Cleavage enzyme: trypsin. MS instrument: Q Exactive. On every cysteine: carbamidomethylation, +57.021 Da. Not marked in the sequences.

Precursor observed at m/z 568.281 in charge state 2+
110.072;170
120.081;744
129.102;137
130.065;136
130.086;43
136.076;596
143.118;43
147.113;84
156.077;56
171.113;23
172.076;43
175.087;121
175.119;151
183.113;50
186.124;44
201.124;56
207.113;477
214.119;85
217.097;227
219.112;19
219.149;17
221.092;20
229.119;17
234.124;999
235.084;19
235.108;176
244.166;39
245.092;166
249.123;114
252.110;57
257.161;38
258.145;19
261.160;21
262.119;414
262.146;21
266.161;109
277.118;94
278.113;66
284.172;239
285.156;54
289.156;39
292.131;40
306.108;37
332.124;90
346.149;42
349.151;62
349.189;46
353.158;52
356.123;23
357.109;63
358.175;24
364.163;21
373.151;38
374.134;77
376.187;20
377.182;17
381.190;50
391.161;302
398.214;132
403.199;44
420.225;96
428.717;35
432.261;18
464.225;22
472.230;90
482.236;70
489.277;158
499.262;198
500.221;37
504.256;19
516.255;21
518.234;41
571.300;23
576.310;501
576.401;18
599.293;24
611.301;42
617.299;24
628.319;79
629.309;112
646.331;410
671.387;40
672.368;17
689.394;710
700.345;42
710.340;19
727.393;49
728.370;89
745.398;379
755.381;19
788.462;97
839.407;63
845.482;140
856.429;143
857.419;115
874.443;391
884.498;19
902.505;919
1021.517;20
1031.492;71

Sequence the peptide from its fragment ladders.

In neutral form, the 2+ precursor at m/z 568.281 has a mass of 1134.547 Da.

In the y series, reading runs from the C-terminus and begins at water plus a proton (19.018):
y1 147.113: +128.095 = K
y2 284.172: +137.059 = H
y3 398.214: +114.042 = N
y4 499.262: +101.048 = T
y5 646.331: +147.069 = F
y6 745.398: +99.067 = V
y7 874.443: +129.045 = E
y8 1021.517: +147.074 = F
From the final y ion to the full peptide (MH+): 114.04 = N

The b-ion series, read from the N-terminus, with a start of 1.007 (one proton):
b2 262.119: +261.112 = a gap (could be F + N, in either order)
b3 391.161: +129.042 = E

The sequence assigned to this spectrum is NFEVFTNHK, and its computed mass is 1134.546 Da.

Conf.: 99%
Assigned peaks: H immonium = 110.072 | F immonium = 120.081 | y1-H2O = 129.102 | y1-NH3 = 130.086 | y1 = 147.113 | internal-EV-CO = 201.124 | internal-EV = 229.119 | a2 = 234.124 | b2-NH3 = 245.092 | internal-FT = 249.123 | internal-NH = 252.110 | b2 = 262.119 | y2-H2O = 266.161 | internal-FE = 277.118 | y2 = 284.172 | internal-TNH = 353.158 | internal-FEV-H2O = 358.175 | b3-H2O = 373.151 | b3-NH3 = 374.134 | internal-FEV = 376.187 | y3-NH3 = 381.190 | b3 = 391.161 | y3 = 398.214 | y7-H2O^2 = 428.717 | y4-NH3 = 482.236 | y4 = 499.262 | y5-H2O = 628.319 | y5-NH3 = 629.309 | y5 = 646.331 | y6-H2O = 727.393 | y6-NH3 = 728.370 | y6 = 745.398 | y7-H2O = 856.429 | y7-NH3 = 857.419 | y7 = 874.443 | y8 = 1021.517
Further peaks fit a co-eluting peptide: AYGGVLSGSAVR (2+, m/z 568.81): y1 = 175.119 | b2 = 235.108 | b3 = 292.131 | b4 = 349.151 | y5 = 489.277 | y6 = 576.310 | y7 = 689.394 | y8 = 788.462 | y9 = 845.482 | y10 = 902.505